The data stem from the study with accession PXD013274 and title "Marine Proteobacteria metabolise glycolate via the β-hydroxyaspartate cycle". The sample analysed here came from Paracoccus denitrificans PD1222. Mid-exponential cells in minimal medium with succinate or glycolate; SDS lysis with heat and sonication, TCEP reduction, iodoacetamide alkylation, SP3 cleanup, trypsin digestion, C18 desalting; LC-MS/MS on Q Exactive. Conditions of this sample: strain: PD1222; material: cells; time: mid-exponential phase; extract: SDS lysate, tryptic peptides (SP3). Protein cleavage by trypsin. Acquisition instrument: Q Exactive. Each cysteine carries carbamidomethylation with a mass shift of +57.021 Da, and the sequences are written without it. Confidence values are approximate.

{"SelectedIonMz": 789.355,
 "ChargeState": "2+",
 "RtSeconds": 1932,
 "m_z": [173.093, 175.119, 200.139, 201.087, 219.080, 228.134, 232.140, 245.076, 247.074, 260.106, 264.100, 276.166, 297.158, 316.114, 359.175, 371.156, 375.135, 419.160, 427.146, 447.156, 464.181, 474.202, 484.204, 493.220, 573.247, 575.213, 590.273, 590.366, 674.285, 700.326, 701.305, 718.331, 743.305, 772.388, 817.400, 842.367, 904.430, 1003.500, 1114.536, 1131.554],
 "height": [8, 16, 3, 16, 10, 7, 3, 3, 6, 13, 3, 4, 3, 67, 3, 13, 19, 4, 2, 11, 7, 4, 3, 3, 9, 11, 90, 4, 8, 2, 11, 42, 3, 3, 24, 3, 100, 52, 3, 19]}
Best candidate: AEDMQVSVQPGCTR (confidence 99%)
Chemical formula: C62H104N20O24S2
Cleavages seen: 11 of 13
Species: Paracoccus denitrificans
Ions assigned: 175.119: y1 | 276.166: y2 | 493.220: y4 | 590.273: y5 | 718.331: y6 | 817.400: y7 | 904.430: y8 | 1003.500: y9 | 1131.554: y10 | 201.087: b2 | 316.114: b3 | 447.156: b4 | 575.213: b5 | 674.285: b6 | 573.247: y5-NH3 | 700.326: y6-H2O | 701.305: y6-NH3 | 1114.536: y10-NH3 | 743.305: b7-H2O | 842.367: b8-H2O | 173.093: a2 | 419.160: a4 | 200.139: internal-QV-CO | 219.080: internal-DM-CO | 228.134: internal-QV | 245.076: internal-ED | 247.074: internal-DM | 260.106: internal-MQ | 359.175: internal-MQV | 375.135: internal-DMQ | 474.202: internal-DMQV